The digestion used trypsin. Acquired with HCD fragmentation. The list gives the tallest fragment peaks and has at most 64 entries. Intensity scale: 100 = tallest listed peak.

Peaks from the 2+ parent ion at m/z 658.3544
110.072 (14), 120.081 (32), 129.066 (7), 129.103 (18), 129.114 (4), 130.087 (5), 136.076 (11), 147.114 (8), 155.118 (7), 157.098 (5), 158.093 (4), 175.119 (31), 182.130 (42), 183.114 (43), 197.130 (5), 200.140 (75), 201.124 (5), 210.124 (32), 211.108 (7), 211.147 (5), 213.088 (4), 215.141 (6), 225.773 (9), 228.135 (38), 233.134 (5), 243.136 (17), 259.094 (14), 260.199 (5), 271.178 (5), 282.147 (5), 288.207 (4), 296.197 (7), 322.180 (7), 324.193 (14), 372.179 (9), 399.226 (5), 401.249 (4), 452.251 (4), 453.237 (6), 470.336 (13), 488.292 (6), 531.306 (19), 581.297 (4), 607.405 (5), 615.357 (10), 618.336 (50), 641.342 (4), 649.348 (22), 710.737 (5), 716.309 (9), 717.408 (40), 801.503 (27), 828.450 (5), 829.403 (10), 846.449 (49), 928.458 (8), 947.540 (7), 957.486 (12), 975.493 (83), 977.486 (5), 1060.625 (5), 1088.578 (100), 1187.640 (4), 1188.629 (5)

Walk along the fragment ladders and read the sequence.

The precursor m/z of 658.3544 at charge 2+ translates to a neutral mass of 1314.694 Da.

y-ion series, C-terminus onward, starting at 19.018 (water plus a proton):
y1 175.119: +156.101 = R
y2 288.207: +113.088 = L/I
y4 531.306: +243.099 = a mass that would fit D + Q, or E + N, or G + W
y5 618.336: +87.030 = S
y6 717.408: +99.072 = V
y7 846.449: +129.041 = E
y8 975.493: +129.044 = E
y9 1088.578: +113.085 = L/I
y10 1187.640: +99.062 = V
MH+ - last y ion: 128.06 = Q

Partial sequence: QVLEEVS[243.099]LR. Each L may be isoleucine.

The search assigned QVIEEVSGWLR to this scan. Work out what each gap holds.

Gap 243.099 -> GW (243.101)
Calculated mass 1314.693 Da; observed 1314.694 Da.

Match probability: 0.99
Assigned peaks:
129.114: immonium R
158.093: y(1)-NH3+
175.119: y(1)+
200.140: a(2)+
210.124: b(2)-H2O+
211.108: b(2)-NH3+
215.141: int(IE-CO)
228.135: b(2)+
243.136: int(IE)
259.094: int(EE)
271.178: y(2)-NH3+
288.207: y(2)+
324.193: b(3)-NH3+
372.179: int(IEE)
452.251: b(4)-H2O+
453.237: b(4)-NH3+
531.306: y(4)+
581.297: b(5)-H2O+
618.336: y(5)+
649.348: precursor-H2O++
717.408: y(6)+
846.449: y(7)+
957.486: y(8)-H2O+
975.493: y(8)+
1088.578: y(9)+
1187.640: y(10)+
Another precursor seems to contribute: SPASGGQMLVFVPPHPLIK [z=3] - y(1)+ 147.114, y(2)+ 260.199, y(4)+ 470.336, b(8)+ 716.309, y(7)+ 801.503, b(10)+ 928.458